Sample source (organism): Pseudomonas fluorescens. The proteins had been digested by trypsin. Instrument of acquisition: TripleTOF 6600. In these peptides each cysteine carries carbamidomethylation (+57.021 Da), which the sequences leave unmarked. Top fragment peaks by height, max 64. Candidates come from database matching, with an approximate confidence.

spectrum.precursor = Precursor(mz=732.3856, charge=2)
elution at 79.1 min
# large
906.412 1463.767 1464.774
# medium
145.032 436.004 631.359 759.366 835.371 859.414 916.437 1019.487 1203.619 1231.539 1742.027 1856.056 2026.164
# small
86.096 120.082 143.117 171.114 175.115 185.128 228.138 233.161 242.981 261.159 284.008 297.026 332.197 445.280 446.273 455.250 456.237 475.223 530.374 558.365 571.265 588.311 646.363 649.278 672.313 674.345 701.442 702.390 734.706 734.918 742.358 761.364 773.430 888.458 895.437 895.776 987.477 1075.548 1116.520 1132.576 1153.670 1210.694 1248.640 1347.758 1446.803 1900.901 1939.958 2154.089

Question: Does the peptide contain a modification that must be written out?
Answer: Nope.

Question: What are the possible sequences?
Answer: FLALLAYTDSHGR (prob. 99%)

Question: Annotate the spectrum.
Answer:
m/z 86.10: immonium L/I
m/z 120.08: immonium F
m/z 233.16: a2
m/z 261.16: b2
m/z 332.20: b3
m/z 445.28: b4
m/z 456.24: y4
m/z 530.37: a5
m/z 558.37: b5
m/z 571.27: y5
m/z 672.31: y6
m/z 835.37: y7
m/z 906.41: y8
m/z 1019.49: y9
m/z 1132.58: y10
m/z 1203.62: y11
m/z 1463.77: precursor

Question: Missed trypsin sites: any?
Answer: No missed sites.

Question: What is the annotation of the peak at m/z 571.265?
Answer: m/z: 571.265 | Ion: y5 | Description: the last 5 residues (DSHGR), charge 1+

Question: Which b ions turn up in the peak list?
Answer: b2, b3, b4 and b5.